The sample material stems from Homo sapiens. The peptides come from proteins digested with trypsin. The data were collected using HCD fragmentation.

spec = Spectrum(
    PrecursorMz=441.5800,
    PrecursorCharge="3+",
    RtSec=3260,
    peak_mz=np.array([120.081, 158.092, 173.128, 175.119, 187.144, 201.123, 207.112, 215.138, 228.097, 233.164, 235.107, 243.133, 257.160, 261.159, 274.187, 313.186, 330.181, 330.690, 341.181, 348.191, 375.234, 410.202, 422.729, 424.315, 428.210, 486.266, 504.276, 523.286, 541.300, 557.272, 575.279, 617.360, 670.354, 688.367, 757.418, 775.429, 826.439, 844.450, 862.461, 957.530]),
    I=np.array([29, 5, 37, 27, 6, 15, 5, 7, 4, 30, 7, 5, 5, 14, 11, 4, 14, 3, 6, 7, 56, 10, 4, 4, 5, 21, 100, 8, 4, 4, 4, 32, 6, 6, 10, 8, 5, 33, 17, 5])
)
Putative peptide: IFSLSGTLETVR, almost certain
Calculated monoisotopic mass: 1321.7242 Da
Precursor neutral mass: 1321.718 Da
Order not fixed by the main ion series: I1-F2, G6-T7
Fragment annotation:
y1 175.119
y2 274.187
y3 375.234
y4 504.276
y5 617.360
y7 775.429
y8 862.461
b2 261.159
b3 348.191
y1-NH3 158.092
y2-NH3 257.160
y4-H2O 486.266
y7-H2O 757.418
y8-H2O 844.450
y8-H2O++ 422.729
y9-H2O 957.530
b3-H2O 330.181
b7-H2O 688.367
a2 233.164
SL-CO internal 173.128
TL-CO internal 187.144
SL internal 201.123
FS-CO internal 207.112
TL internal 215.138
FS internal 235.107
LE internal 243.133
imm. F 120.081